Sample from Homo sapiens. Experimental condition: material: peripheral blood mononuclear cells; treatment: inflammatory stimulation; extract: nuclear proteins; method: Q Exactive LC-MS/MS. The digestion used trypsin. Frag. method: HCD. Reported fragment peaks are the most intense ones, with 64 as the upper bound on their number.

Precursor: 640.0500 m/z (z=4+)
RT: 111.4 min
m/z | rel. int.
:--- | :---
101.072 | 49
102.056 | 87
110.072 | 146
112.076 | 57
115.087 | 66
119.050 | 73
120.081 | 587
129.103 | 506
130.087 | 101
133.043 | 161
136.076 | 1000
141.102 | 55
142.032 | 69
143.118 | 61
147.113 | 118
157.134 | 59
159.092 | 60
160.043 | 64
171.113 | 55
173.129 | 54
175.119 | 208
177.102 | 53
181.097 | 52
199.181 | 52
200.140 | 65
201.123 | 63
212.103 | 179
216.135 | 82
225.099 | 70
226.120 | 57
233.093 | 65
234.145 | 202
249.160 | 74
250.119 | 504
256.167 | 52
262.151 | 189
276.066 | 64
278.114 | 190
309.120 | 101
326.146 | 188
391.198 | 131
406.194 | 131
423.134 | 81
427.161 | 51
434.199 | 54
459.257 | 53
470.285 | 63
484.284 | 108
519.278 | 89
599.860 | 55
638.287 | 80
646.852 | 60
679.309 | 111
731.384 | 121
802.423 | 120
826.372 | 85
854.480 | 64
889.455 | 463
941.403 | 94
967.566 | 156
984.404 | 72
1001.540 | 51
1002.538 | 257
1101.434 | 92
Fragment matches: 136.08 [immonium Y]; 120.08 [immonium F]; 129.10 [y1-H2O]; 234.15 [y2]; 326.15 [int. PNN]; 133.04 [immonium C(cam)]; 967.57 [b10]; 406.19 [y4]; 147.11 [y1]; 679.31 [y6]; 484.28 [b10²⁺]; 130.09 [y1-NH3]; 941.40 [y8]; 1101.43 [y9]; 519.28 [y5]; 826.37 [y7]; 216.14 [b2]; 423.13 [int. C[+57.0215]DF]; 854.48 [b9]; 646.85 [b13²⁺]
Best match: SKKGPDGLALPNNYC[+57.0215]DFC[+57.0215]LGDSK at M+1 [low]; else SKKGPDGLALPNN[+0.9840]YC[+57.0215]DFC[+57.0215]LGDSK [very low]; else SKKGPDGLALPN[+0.9840]NYC[+57.0215]DFC[+57.0215]LGDSK [very low]